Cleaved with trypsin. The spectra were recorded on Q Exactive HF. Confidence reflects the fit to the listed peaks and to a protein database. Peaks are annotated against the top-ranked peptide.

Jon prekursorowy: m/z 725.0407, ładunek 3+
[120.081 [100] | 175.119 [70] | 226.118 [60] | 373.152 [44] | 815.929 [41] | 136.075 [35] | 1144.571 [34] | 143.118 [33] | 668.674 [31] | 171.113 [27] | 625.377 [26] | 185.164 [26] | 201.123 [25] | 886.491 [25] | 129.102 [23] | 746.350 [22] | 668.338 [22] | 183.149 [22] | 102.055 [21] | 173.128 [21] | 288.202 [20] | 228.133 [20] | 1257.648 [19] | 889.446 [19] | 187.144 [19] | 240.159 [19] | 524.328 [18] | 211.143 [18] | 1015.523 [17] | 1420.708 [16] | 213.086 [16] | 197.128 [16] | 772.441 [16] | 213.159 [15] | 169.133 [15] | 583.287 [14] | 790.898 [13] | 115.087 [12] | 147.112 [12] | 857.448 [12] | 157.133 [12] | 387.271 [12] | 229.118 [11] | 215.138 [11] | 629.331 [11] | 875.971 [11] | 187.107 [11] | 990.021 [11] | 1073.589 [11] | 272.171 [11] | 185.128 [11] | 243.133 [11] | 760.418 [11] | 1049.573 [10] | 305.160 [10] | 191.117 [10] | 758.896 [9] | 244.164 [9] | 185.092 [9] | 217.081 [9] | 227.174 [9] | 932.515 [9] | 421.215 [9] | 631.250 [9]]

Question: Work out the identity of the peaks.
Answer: Imm-E = 102.055 | Imm-F = 120.081 | Imm-Y = 136.075 | a2 = 143.118 | b2 = 171.113 | y1 = 175.119 | internal PL-CO = 183.149 | internal VL-CO = 185.164 | internal PL = 211.143 | internal VL = 213.159 | internal IE-CO = 215.138 | internal PQ = 226.118 | internal IE = 243.133 | y2 = 288.202 | internal PQM[Oxidation] = 373.152 | y3 = 387.271 | y4 = 524.328 | internal PQM[Oxidation]PL = 583.287 | y5 = 625.377 | y10++ = 629.331 | y16+++ = 668.338 | y16+++ M+1 = 668.674 | internal PQM[Oxidation]PLY = 746.350 | y12-NH3++ = 758.896 | y6 = 772.441 | y13++ = 815.929 | y14-CH4SO++ = 857.448 | y7 = 886.491 | y14++ = 889.446 | y8 = 1015.523 | y9 = 1144.571 | y10 = 1257.648 | y11 = 1420.708

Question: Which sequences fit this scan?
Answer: VAPQM[Oxidation]PLYIEENFTHVLR - 0.99